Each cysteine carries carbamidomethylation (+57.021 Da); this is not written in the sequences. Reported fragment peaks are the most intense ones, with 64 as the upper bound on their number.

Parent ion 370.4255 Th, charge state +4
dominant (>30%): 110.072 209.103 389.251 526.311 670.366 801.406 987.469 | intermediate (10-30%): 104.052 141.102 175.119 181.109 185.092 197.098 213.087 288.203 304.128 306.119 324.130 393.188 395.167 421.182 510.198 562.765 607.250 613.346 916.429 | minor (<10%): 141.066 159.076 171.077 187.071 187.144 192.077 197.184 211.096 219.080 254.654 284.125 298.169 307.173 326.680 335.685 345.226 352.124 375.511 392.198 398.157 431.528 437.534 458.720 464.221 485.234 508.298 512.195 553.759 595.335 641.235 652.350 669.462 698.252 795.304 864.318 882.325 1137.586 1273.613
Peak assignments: {"imm M": 104.05, "imm H": 110.07, "a2": 141.10, "internal-DA-28": 159.08, "y1": 175.12, "internal-AH-28": 181.11, "internal-PD-28": 185.09, "internal-DA": 187.07, "internal-AH": 209.10, "internal-PD": 213.09, "y4-18(2+)": 254.65, "b3": 284.13, "y2": 288.20, "y5-18(2+)": 298.17, "y5(2+)": 307.17, "internal-DAH": 324.13, "y6-18(2+)": 326.68, "y6(2+)": 335.69, "y10(3+)": 375.51, "y3": 389.25, "y7-18(2+)": 392.20, "internal-DAHA": 395.17, "internal-PDAH": 421.18, "y12(3+)": 437.53, "y8(2+)": 458.72, "y9-18(2+)": 485.23, "y4-18": 508.30, "y4": 526.31, "y10-18(2+)": 553.76, "y10(2+)": 562.77, "y5-18": 595.34, "internal-PDAHAD": 607.25, "y5": 613.35, "y6-18": 652.35, "y6": 670.37, "y7": 801.41, "y8": 916.43, "y9": 987.47}
Plausible peptides:
- APDAHADMGSHTIR (very high)
Mods: none | Elemental formula: C60H95N21O21S | Monoisotopic mass: 1477.6732 Da | Mass error: -0.2 ppm | Matched intensity: 82% | Bonds covered: 12 of 13 | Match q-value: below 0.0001 | Residues the ladder does not order: A1-P2

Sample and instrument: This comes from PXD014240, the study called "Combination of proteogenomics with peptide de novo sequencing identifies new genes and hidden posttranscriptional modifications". Sample origin: Sordaria macrospora. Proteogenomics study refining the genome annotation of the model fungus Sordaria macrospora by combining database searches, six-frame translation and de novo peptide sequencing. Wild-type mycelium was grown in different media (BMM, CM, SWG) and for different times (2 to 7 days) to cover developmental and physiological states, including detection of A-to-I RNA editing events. The sample: strain: R19027 (wild type); genotype: wild type; genome: PRJNA391581; material: mycelium; time: 7 days; medium: BMM liquid medium; method: trypsin digestion, pH 8. The protease used was trypsin.